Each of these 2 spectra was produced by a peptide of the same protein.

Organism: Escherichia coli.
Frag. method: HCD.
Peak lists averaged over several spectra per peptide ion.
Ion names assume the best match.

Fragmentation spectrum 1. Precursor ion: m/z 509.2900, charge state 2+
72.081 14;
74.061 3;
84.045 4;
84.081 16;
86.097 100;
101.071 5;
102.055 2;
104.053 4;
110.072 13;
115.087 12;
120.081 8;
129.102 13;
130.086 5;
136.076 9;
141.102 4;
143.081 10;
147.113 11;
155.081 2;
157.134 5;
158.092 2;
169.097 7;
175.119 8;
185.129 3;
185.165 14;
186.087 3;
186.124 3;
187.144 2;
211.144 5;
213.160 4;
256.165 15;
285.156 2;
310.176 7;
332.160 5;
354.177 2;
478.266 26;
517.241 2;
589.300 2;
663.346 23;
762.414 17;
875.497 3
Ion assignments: V immonium at 72.081, Q-NH3 immonium at 84.045, K-NH3 immonium at 84.081, L/I immonium at 86.097, Q immonium at 101.071, a(2) at 115.087, y(1)-H2O at 129.102, y(1)-NH3 at 130.086, Y immonium at 136.076, PA-CO internal at 141.102, b(2) at 143.081, y(1) at 147.113, AI-CO internal at 157.134, GQ-CO internal at 158.092, PA internal at 169.097, AI internal at 185.129, IV-CO internal at 185.165, GQ internal at 186.087, IV internal at 213.160, b(3) at 256.165, VGQ internal at 285.156, y(2) at 310.176, PAY internal at 332.160, GQPA internal at 354.177, y(4) at 478.266, y(5)-NH3 at 589.300, y(6) at 663.346, y(7) at 762.414, y(8) at 875.497
Peptide call: AAIVGQPAYK 0.99

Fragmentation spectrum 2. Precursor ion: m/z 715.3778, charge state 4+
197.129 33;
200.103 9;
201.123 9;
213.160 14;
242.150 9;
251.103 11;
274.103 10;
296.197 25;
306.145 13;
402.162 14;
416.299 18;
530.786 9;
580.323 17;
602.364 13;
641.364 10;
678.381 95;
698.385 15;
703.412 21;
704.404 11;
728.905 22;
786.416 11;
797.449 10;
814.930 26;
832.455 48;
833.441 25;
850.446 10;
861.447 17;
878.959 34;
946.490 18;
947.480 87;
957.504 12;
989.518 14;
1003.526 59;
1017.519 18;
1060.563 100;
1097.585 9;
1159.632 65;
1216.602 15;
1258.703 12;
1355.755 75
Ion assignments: PV internal at 197.129, VI internal at 213.160, AIG internal at 242.150, YS internal at 251.103, GN(+0.98)T internal at 274.103, PVV internal at 296.197, b(3) at 306.145, y(3) at 416.299, y(9)(2+) at 530.786, y(5) at 602.364, y(12)(2+) at 678.381, y(6) at 703.412, y(6)+i at 704.404, y(13)(2+) at 728.905, y(14)(2+) at 786.416, y(15)(2+) at 814.930, y(7) at 832.455, y(17)(2+) at 878.959, y(8) at 947.480, b(11) at 1003.526, y(9) at 1060.563, y(22)(2+) at 1097.585, y(11) at 1258.703, y(12) at 1355.755
Peptide call: AAYSSGKPAIGVGAGN(+0.98)TPVVIDETADIKR 0.99

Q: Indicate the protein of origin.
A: Bifunctional aldehyde-alcohol dehydrogenase AdhE (adhE, P0A9Q7).

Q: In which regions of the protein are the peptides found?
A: AAYSSGKPAIGVGAGNTPVVIDETADIKR (201-229), AAIVGQPAYK (294-303).

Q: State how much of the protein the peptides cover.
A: 4% of the sequence (39 out of 891 residues).